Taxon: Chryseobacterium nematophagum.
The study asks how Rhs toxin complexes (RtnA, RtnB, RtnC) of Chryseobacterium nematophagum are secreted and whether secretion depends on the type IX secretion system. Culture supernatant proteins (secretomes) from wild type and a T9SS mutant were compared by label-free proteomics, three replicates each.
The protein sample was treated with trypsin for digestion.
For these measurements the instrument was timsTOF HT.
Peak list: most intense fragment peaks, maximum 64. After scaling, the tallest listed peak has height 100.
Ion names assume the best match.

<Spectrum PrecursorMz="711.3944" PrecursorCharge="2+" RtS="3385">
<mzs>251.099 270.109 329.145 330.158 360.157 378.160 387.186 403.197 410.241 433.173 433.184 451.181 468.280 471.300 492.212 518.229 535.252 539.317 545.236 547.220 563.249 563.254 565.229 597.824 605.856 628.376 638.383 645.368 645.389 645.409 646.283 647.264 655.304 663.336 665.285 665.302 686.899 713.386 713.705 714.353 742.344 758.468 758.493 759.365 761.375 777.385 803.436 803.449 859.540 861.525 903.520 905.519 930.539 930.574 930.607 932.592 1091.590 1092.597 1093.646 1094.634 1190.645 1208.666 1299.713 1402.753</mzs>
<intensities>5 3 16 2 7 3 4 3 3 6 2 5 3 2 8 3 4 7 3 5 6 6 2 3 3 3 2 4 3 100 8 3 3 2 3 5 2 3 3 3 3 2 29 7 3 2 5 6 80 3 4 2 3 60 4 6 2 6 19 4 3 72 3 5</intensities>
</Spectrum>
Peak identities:
329.145  b3
451.181  internal-DYAT
471.300  internal-PIIF
492.212  b4
535.252  a5
545.236  b5-H2O
563.249  b5
628.376  y5-NH3
645.368  y11-H2O++
645.409  y5
646.283  b6-H2O
647.264  b6-NH3
758.493  y6
759.365  b7-H2O
777.385  b7
859.540  y7
930.574  y8
1093.646  y9
1190.645  y10-H2O
1208.666  y10
Ranked matches:
1. NVDYATLPIIFR	99%
Elemental formula: C67H104N16O18
Share of listed intensity explained: 73%
Cleavages seen: 6 of 11
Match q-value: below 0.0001
Stretches of unproven order: N1-V2, P8-R12